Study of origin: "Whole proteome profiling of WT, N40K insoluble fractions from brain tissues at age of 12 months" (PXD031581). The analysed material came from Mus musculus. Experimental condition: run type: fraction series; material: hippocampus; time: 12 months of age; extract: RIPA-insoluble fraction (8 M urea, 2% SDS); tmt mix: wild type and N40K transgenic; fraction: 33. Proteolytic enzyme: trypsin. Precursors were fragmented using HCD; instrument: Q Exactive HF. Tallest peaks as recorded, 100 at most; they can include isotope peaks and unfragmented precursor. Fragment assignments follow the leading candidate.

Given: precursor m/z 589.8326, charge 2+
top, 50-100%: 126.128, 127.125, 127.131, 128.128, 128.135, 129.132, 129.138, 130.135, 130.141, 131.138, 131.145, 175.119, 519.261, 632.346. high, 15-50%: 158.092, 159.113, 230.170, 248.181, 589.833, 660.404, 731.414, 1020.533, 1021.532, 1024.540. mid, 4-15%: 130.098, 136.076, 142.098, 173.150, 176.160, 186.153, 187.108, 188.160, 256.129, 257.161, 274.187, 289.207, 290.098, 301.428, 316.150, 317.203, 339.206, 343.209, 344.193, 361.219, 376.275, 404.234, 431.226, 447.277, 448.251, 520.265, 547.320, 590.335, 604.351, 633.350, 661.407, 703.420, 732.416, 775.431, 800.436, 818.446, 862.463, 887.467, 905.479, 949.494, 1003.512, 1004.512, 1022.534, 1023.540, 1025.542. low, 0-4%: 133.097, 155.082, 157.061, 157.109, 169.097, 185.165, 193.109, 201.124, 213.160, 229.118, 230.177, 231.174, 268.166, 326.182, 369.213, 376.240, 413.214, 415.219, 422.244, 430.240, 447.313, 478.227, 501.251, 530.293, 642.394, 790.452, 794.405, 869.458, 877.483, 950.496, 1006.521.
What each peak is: y1 at 175.119 | y2 at 274.187 | y3 at 361.219 | y4 at 448.251 | y5 at 547.320 | y6 at 660.404 | y7 at 775.431 | y8 at 862.463 | b1 at 317.203 | b2 at 404.234 | b3 at 519.261 | b4 at 632.346 | b5 at 731.414 | b6 at 818.446 | b7 at 905.479 | y1-18 at 157.109 | y1-17 at 158.092 | y2-17 at 257.161 | y3-18 at 343.209 | y3-17 at 344.193 | y4-18 at 430.240 | y4-17 at 431.226 | y5-17 at 530.293 | y6-18 at 642.394 | b3-18 at 501.251 | b6-18 at 800.436 | b7-18 at 887.467 | a1 at 289.207 | a2 at 376.240 | a4 at 604.351 | a5 at 703.420 | a6 at 790.452 | a7 at 877.483 | p(2+) at 589.833 | int VS-28 at 159.113 | int VS-18 at 169.097 | int IV-28 at 185.165 | int VS at 187.108 | int DI-28 at 201.124 | int IV at 213.160 | int DI at 229.118 | int SDI at 316.150 | int SDIV at 415.219 | whole tag at 230.170 | reporter at 126.128 | reporter at 127.125 | reporter at 127.131 | reporter at 128.128 | reporter at 128.135 | reporter at 129.132 | reporter at 129.138 | reporter at 130.135 | reporter at 130.141 | reporter at 131.138 | reporter at 131.145 | whole tag M+1 at 231.174 | b3 M+1 at 520.265 | p(2+) M+1 at 590.335 | b4 M+1 at 633.350 | y6 M+1 at 661.407 | b5 M+1 at 732.416
Peptide: (tmt)-SSDIVSSVR [very high]
Modifications: a TMT 6/10/11-plex tag on the N-terminus; Calculated monoisotopic mass: 1177.6506 Da; Precursor error: +0.1 ppm; Matched intensity: 83%; Bonds covered: 8 of 8; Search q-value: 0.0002; Protein: GTPase-activating protein and VPS9 domain-containing protein 1 (Gapvd1, Q6PAR5); Position in protein: 902-910; Taxon: Mus musculus; Neutral mass: 1177.651 Da